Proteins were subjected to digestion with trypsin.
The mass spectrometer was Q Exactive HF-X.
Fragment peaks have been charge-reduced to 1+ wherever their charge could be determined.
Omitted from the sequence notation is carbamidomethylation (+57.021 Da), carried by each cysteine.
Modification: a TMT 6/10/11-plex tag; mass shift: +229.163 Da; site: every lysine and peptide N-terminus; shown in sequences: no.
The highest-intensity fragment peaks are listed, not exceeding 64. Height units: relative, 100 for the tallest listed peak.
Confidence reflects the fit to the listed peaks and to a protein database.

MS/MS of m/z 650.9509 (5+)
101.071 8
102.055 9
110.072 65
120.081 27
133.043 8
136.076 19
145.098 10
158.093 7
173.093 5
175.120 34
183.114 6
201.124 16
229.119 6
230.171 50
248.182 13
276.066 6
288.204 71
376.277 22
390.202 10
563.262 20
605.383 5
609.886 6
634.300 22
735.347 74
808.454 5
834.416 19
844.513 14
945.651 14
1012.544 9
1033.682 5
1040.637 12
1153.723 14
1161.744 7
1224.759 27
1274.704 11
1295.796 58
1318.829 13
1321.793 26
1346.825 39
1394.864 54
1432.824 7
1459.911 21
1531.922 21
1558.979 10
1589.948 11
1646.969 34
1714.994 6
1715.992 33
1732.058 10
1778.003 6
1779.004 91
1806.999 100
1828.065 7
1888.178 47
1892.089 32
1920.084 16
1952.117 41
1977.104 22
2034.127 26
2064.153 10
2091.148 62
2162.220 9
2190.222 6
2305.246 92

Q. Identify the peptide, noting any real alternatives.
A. CPKPVIAAVHGGCIGGGVDLVTACDIR - high, 99%

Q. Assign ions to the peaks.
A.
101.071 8 ?
102.055 9 ?
110.072 65 imm(H)
120.081 27 ?
133.043 8 imm(C(cam))
136.076 19 ?
145.098 10 ?
158.093 7 y1-NH3
173.093 5 ?
175.120 34 y1
183.114 6 ?
201.124 16 ?
229.119 6 ?
230.171 50 cleaved tag
248.182 13 ?
276.066 6 ?
288.204 71 y2
376.277 22 ?
390.202 10 b1
563.262 20 y4
605.383 5 ?
609.886 6 ?
634.300 22 y5
735.347 74 y6
808.454 5 ?
834.416 19 y7
844.513 14 b3
945.651 14 ?
1012.544 9 ?
1033.682 5 ?
1040.637 12 b5
1153.723 14 b6
1161.744 7 ?
1224.759 27 b7
1274.704 11 ?
1295.796 58 b8
1318.829 13 ?
1321.793 26 ?
1346.825 39 ?
1394.864 54 b9
1432.824 7 ?
1459.911 21 ?
1531.922 21 b10
1558.979 10 ?
1589.948 11 ?
1646.969 34 ?
1714.994 6 ?
1715.992 33 ?
1732.058 10 ?
1778.003 6 ?
1779.004 91 ?
1806.999 100 ?
1828.065 7 ?
1888.178 47 ?
1892.089 32 ?
1920.084 16 ?
1952.117 41 ?
1977.104 22 ?
2034.127 26 ?
2064.153 10 ?
2091.148 62 ?
2162.220 9 ?
2190.222 6 ?
2305.246 92 ?

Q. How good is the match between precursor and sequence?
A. The calculated m/z comes out at 650.9511, for an error of -0.3 ppm.

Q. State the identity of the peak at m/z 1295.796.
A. The signal at m/z 1295.796 corresponds to b8, namely the first 8 residues (CPKPVIAA), charge 1+.

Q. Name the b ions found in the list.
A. b1, b3, b5, b6, b7, b8, b9 and b10.

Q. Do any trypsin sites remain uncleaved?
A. Missed cleavages: none.